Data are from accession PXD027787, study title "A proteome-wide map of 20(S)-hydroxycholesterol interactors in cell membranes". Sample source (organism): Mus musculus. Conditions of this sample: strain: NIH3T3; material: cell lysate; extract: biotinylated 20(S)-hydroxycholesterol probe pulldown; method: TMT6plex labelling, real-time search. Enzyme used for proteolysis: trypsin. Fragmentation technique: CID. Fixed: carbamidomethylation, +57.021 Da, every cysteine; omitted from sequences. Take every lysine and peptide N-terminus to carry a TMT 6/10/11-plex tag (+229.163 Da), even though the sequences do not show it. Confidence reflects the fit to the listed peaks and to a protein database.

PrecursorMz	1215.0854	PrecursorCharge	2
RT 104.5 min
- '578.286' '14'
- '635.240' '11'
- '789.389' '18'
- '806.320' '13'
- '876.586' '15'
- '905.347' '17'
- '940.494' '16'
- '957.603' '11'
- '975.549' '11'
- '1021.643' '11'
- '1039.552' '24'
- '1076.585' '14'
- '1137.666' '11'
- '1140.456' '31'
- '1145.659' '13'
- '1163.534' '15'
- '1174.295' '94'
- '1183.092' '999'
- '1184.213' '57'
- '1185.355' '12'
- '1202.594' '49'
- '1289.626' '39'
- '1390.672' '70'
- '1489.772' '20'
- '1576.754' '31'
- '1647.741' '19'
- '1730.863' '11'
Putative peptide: NYQM(+15.99)ASVTSPSLVVECGGER
P(correct): 90%
Mods: oxidation on M4
Formula: C98[13C]4H166N27[15N]O36S2
Precursor mass error: -0.1 ppm
Explained intensity: 77%
Cleavages seen: 7 of 19
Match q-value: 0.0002
Protein match: Myoferlin (Myof, Q69ZN7)
Residues the ladder does not order: N1-M4, P10-V13, V14-R20
Ions assigned: 806.320 = y7 | 1202.594 = y11 | 1289.626 = y12 | 1390.672 = y13 | 1489.772 = y14 | 1576.754 = y15 | 1647.741 = y16 | 1039.552 = b7 | 1730.863 = y17-CH4SO | 1183.092 = p-CH4SO²⁺